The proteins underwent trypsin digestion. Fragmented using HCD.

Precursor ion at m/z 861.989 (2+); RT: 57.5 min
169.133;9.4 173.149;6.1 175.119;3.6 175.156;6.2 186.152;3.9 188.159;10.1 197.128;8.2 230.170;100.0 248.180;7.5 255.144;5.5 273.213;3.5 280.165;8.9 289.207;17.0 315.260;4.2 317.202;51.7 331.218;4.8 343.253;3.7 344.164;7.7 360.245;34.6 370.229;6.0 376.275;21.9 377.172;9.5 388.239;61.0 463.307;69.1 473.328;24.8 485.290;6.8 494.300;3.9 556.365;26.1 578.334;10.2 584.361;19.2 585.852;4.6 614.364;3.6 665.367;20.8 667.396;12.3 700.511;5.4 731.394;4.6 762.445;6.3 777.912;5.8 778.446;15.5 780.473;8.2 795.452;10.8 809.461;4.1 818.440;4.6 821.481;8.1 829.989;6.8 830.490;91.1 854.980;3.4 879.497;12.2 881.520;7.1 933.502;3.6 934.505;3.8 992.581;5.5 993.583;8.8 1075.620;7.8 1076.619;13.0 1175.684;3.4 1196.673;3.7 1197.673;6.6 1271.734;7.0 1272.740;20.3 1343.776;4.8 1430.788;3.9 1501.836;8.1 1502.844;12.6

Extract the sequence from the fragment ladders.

The precursor sits at m/z 861.989 with charge 2+, so the neutral mass is 1721.963 Da.

y ladder, read from the C-terminal end, beginning with water plus a proton (19.018):
y1 376.275: +357.257 = K(+229.16)
y2 463.307: +87.032 = S
y3 578.334: +115.027 = D
y4 665.367: +87.033 = S
y5 778.446: +113.079 = L/I
y6 879.497: +101.051 = T
y7 992.581: +113.084 = L/I
End of the y ladder to MH+: 730.39 = residues left unassigned

b-ion series, N-terminus onward, starting at 1.007 (a proton):
b1 317.202: +316.195 = S with the terminal +229.16
b2 388.239: +71.037 = A
b3 485.290: +97.051 = P
b4 584.361: +99.071 = V
b5 731.394: +147.033 = M(+15.99)

The spectrum matches (tmt)-SAPVM(ox)LTLSDSK(tmt), whose calculated mass is 1721.964 Da. The masses do not tell L from I, so that choice is not read from the ladders.

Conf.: secure, 99%
Interpreted peaks:
- 230.170: whole tag
- 289.207: a1
- 317.202: b1
- 344.164: internal-PVM(ox)
- 360.245: a2
- 370.229: b2-18
- 376.275: y1
- 388.239: b2
- 463.307: y2
- 485.290: b3
- 556.365: a4
- 578.334: y3
- 584.361: b4
- 665.367: y4
- 667.396: b5-64
- 731.394: b5
- 778.446: y5
- 829.989: prec-64^2
- 879.497: y6
- 992.581: y7
- 1075.620: y8-64
- 1196.673: b10-64
- 1271.734: y10-64